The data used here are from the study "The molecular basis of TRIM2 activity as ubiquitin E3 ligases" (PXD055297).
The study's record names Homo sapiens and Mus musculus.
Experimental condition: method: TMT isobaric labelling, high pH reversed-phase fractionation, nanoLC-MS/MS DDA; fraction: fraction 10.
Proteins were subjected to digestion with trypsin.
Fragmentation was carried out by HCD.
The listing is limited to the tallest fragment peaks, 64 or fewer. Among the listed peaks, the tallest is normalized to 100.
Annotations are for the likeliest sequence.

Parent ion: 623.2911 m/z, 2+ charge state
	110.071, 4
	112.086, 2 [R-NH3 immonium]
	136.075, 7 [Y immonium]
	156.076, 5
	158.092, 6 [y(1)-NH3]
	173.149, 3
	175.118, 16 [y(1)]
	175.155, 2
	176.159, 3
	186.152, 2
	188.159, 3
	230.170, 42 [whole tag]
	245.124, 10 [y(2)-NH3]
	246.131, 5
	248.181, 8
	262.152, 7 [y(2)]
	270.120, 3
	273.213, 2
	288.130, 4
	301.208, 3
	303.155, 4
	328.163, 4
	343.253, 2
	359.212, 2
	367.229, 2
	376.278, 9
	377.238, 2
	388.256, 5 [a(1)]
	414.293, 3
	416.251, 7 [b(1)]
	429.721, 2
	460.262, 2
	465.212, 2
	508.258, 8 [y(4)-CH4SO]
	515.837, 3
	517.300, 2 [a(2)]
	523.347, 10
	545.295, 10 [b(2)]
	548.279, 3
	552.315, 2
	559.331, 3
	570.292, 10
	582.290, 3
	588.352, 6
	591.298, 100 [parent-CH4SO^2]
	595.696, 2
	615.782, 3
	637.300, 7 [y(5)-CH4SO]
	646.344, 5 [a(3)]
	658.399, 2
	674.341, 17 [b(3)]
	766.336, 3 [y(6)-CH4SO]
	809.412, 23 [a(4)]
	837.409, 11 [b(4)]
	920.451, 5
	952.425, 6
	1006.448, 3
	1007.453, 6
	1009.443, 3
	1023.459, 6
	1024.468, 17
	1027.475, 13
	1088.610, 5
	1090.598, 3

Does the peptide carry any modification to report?
Yes, it carries a TMT 6/10/11-plex tag on the N-terminus and oxidation on M5.

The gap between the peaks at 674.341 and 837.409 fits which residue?
That is a gap of 163.068, so it matches tyrosine (Y) (residue mass 163.063).

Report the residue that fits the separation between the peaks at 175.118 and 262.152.
It works out to 87.034, which fits serine (S) (residue mass 87.032).

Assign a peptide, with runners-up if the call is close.
1. [TMT6plex]-WEEYM[Oxidation]SR (confidence 98%)

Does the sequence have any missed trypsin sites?
Count: 0.

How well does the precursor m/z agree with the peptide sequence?
Using the theoretical m/z of 623.2922, one obtains an error of -1.8 ppm.